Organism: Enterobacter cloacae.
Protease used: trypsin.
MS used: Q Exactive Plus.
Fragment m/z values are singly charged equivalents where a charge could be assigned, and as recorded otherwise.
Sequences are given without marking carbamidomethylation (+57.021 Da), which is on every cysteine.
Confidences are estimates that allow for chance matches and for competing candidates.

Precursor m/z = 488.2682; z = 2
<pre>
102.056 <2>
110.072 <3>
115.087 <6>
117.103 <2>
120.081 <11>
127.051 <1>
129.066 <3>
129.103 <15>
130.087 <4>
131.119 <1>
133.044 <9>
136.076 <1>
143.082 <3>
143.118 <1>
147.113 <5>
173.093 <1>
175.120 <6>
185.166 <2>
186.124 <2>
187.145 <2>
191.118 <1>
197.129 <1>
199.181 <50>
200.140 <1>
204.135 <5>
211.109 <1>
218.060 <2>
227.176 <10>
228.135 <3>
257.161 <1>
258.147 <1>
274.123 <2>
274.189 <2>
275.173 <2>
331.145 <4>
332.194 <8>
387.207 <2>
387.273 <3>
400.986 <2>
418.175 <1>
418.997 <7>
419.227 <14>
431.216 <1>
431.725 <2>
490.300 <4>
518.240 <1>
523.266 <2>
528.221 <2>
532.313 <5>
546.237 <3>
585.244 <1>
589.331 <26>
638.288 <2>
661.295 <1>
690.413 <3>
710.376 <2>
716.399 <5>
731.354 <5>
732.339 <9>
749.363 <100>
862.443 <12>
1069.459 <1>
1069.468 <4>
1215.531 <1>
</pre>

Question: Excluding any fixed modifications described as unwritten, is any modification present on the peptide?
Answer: None to report.

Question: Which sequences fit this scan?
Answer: IICGLSGAGK - 0.99

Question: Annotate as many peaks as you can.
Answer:
y8+: 749.363
a2+: 199.181
y7+: 589.331
y1-H2O+: 129.103
y5+: 419.227
y9+: 862.443
b2+: 227.176
y8-NH3+: 732.339
imm. C(cam): 133.044
y4+: 332.194
y1+: 147.113
y2+: 204.135
y8-H2O+: 731.354
y6+: 532.313
internal ICG: 331.145
y1-NH3+: 130.087
internal GA: 129.066
internal CG: 218.060
internal IC: 274.123
y9++: 431.725
y2-H2O+: 186.124
y3+: 275.173
b3+: 387.207
y3-H2O+: 257.161
y3-NH3+: 258.147
internal CGLS: 418.175